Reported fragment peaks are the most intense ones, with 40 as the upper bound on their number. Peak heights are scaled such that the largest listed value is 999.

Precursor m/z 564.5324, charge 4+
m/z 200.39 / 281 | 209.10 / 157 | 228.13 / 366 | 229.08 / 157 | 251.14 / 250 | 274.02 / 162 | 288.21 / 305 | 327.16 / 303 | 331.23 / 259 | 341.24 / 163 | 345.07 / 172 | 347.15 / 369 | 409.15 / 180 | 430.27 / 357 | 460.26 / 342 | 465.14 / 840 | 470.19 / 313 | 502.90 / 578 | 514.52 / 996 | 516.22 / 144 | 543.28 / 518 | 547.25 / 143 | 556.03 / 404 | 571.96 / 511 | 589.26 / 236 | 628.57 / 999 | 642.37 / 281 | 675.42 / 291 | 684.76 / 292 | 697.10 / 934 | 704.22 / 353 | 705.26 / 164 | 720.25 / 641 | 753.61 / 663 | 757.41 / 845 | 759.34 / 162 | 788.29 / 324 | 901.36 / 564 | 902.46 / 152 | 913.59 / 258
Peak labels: 347.15 is y3 +TAR; 460.26 is y4 +I; 589.26 is y5 +E; 704.22 is y6 +D; 209.10 is b2 +HA; 409.15 is b4 +EA; 556.03 is b5 +F; 327.16 is b6++ +P; 684.76 is b13++; 720.25 is b14++ +A; 228.13 is y2-H2O; 675.42 is b13-H2O++; 705.26 is y6 13C
Peptide: HAEAFPADVRDSAAIDEITAR
Confidence: confident, 99%
Alternatives: none in contention
PTMs: none | Calculated monoisotopic mass: 2254.0978 Da | Precursor mass error: +1.2 ppm | Share of listed intensity explained: 27% | Bonds covered: 10 of 20 | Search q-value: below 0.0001 | Taxon: Bacillus subtilis | Precursor neutral mass: 2254.100 Da | Residues the ladder does not order: H1-A2, E3-A4, A7-A13, T19-R21

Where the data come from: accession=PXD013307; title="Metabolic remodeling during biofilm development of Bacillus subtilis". The biological source of the sample is Bacillus subtilis subsp. subtilis NCIB 3610 = ATCC 6051 = DSM 10. Sample details: strain: NCIB 3610; material: pellicle biofilm cells; time: 28 h. The protease here was trypsin. These are HCD spectra. Fragment masses are of low resolution, good to about 0.5 m/z.